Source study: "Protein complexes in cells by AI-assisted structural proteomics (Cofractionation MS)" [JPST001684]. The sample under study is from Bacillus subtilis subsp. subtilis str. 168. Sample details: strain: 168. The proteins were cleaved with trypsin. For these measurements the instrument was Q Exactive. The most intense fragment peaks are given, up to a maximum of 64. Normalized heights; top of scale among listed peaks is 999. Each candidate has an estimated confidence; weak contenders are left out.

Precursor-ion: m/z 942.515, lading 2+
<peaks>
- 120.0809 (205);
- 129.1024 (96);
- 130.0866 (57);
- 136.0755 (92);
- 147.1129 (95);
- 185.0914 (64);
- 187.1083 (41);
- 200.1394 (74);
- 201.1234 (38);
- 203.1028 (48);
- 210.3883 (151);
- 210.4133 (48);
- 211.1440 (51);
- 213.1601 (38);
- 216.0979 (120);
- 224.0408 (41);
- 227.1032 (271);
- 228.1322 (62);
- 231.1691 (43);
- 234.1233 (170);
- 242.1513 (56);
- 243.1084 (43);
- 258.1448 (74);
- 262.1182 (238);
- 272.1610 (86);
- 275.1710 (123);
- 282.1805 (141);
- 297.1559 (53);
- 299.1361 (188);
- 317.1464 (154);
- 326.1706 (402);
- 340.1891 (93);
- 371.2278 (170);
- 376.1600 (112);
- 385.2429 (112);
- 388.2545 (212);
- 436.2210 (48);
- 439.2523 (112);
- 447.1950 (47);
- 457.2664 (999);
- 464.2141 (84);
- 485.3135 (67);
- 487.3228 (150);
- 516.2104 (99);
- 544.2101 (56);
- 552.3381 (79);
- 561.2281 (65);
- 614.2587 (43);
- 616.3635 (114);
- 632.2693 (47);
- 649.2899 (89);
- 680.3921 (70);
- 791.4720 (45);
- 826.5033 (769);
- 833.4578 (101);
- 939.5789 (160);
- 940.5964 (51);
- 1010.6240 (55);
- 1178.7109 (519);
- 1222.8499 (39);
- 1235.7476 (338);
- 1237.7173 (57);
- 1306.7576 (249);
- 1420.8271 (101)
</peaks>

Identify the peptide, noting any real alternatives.
TTNFNAGPAALPLEVLQK 0.99

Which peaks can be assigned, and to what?
  120.0809 imm F
  129.1024 y1-H2O
  130.0866 y1-NH3
  147.1129 y1
  185.0914 b2-H2O
  203.1028 b2
  211.1440 int LP
  213.1601 int VL
  216.0979 int TN
  234.1233 int NF-CO
  242.1513 int LQ
  243.1084 int NAG
  258.1448 y2-NH3
  262.1182 int NF
  275.1710 y2
  282.1805 int ALP
  297.1559 int AGPA
  299.1361 b3-H2O
  317.1464 b3
  340.1891 int PLE
  371.2278 y3-NH3
  376.1600 int NFN
  388.2545 y3
  436.2210 a4
  439.2523 int PLEV
  447.1950 int NFNA
  464.2141 b4
  487.3228 y4
  552.3381 int PLEVL
  561.2281 b5-NH3
  616.3635 y5
  632.2693 b6-NH3
  649.2899 b6
  680.3921 int PLEVLQ
  826.5033 y7
  939.5789 y8
  1010.6240 y9
  1178.7109 y11
  1235.7476 y12
  1306.7576 y13
  1420.8271 y14

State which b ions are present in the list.
b2, b3, b4 and b6.